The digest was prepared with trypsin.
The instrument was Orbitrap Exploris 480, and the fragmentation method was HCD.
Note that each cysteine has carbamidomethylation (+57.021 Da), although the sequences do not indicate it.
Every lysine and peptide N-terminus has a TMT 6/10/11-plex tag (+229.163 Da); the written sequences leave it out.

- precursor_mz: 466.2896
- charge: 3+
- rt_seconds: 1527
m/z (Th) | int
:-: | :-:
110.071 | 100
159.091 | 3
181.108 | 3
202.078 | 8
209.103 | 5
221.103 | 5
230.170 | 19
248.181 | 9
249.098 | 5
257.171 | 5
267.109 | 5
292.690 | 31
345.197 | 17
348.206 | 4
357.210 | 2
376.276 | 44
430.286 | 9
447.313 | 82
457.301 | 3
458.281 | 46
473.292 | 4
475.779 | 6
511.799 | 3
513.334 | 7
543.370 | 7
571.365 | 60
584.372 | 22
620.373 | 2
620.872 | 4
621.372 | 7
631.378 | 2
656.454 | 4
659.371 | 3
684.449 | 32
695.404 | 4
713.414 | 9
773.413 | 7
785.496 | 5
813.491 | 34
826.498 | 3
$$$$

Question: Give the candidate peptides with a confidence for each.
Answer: DIILEHAK - secure

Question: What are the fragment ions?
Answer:
- imm. H, 110.071
- y2, 447.313
- b3, 571.365
- b2, 458.281
- y1, 376.276
- b5, 813.491
- b4, 684.449
- y3^2, 292.690
- y3, 584.372
- whole tag, 230.170
- b1, 345.197
- y4, 713.414
- a2, 430.286
- a3, 543.370
- b6^2, 475.779
- a5, 785.496
- int HA, 209.103
- int EH, 267.109
- int EH-H2O, 249.098
- y4-H2O, 695.404
- y4-H2O^2, 348.206
- a4, 656.454
- int HA-CO, 181.108
- y5, 826.498
- y4^2, 357.210